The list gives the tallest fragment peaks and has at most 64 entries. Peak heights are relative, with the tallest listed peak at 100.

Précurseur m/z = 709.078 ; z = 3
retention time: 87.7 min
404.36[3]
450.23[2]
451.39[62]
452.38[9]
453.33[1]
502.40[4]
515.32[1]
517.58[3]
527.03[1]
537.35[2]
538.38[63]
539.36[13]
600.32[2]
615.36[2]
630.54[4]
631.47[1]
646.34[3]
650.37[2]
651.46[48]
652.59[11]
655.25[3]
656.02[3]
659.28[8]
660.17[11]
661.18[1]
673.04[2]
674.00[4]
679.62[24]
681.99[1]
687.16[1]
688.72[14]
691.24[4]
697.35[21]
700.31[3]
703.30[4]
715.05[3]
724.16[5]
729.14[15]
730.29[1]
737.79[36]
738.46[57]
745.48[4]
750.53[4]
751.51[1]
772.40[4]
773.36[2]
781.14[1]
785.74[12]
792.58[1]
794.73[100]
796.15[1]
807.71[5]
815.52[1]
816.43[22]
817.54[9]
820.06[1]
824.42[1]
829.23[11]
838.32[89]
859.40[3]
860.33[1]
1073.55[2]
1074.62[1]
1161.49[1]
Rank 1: (tmtpro)-VLLDAPC(cam)SGTGVISK(tmtpro) - 99%
PTMs: a TMTpro tag on the N-terminus, carbamidomethylation on C7 and a TMTpro tag on K15
Backbone bonds with an ion: 9 of 14
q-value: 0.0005
Protein: 28S rRNA (cytosine(4447)-C(5))-methyltransferase (NOP2, P46087)
Residues: 457-471
Species: Homo sapiens
Residues the ladder does not order: V1-L3, P6-C7, S8-T10
Peak annotations: 451.39 = y_1, 452.38 = y_1 isotope, 537.35 = b_7(2+), 538.38 = y_2, 539.36 = y_2 isotope, 630.54 = b_3, 631.47 = b_3 isotope, 646.34 = y_10-H2O(2+), 651.46 = y_3, 652.59 = y_3 isotope, 660.17 = b_10(2+), 679.62 = b_11-H2O(2+), 688.72 = b_11(2+), 729.14 = b_12-H2O(2+), 737.79 = b_12(2+), 745.48 = b_4, 750.53 = y_4, 751.51 = y_4 isotope, 785.74 = b_13-H2O(2+), 794.73 = b_13(2+), 816.43 = b_5, 817.54 = b_5 isotope, 829.23 = b_14-H2O(2+), 838.32 = b_14(2+)

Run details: The specimen is from Homo sapiens. Sample conditions: material: cultured cells; health: pancreatic ductal adenocarcinoma (KRAS mutant); extract: total peptides (global proteome); multiplexed conditions: SCH772984 1 uM vs vehicle (DMSO), 1 h and 24 h; fraction: 15. The digesting enzyme was trypsin. Fragmentation: CID; instrument: Orbitrap Fusion Lumos. Fragment masses are of low resolution, good to about 0.5 m/z.